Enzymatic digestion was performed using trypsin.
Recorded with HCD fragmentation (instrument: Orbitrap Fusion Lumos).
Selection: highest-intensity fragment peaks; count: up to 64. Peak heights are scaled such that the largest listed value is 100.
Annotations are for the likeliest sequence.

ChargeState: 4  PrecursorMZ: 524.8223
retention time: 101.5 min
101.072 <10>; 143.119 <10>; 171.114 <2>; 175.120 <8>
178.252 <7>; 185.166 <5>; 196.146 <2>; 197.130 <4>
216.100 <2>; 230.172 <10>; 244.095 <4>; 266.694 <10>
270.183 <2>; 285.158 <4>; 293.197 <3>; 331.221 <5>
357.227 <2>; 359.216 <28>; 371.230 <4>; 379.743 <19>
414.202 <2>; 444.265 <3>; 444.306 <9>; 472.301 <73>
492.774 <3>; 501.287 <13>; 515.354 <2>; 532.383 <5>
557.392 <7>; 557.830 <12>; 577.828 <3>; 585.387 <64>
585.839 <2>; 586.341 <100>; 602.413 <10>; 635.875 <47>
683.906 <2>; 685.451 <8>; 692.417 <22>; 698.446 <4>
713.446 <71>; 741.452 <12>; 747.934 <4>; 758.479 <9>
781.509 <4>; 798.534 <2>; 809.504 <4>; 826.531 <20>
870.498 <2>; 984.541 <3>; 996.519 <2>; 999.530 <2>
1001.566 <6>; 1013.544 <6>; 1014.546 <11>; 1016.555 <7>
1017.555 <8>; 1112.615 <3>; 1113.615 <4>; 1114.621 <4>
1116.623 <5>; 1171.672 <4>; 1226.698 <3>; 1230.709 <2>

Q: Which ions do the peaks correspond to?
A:
y1 +R 175.120
y2 +K[TMT6plex] 532.383
y2++ 266.694
y4 +PE 758.479
y4++ 379.743
y5++ +E 444.265
y6 +N 1001.566
y6++ 501.287
y7++ +I 557.830
y8 +G 1171.672
y8++ 586.341
y9++ +V 635.875
y10++ +L 692.417
b1 +[TMT6plex]-E 359.216
b2 +L 472.301
b3 +L 585.387
b4 +Q 713.446
b5 +L 826.531
y2-NH3 515.354
y4-NH3 741.452
y4-NH3++ 371.230
y5-NH3 870.498
y6-NH3 984.541
y6-NH3++ 492.774
y8-NH3++ 577.828
y10-NH3++ 683.906
y11-NH3++ 747.934
b5-NH3 809.504
a1 331.221
a2 444.306
a3 557.392
a4 685.451
a5 798.534
internal-GI-CO 143.119
internal-GI 171.114
internal-NE-CO 216.100
internal-NE 244.095
internal-LVG 270.183
internal-GIN 285.158
internal-GINE 414.202
imm(Q) 101.072
cleaved tag 230.172

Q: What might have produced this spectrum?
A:
* [TMT6plex]-ELLQLVGINEPEK[TMT6plex]R (prob. 99%)

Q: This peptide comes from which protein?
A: Oligopeptide/dipeptide ABC transporter, ATPase subunit (Dhaf_3018, B8FZY0), residues 135 to 148.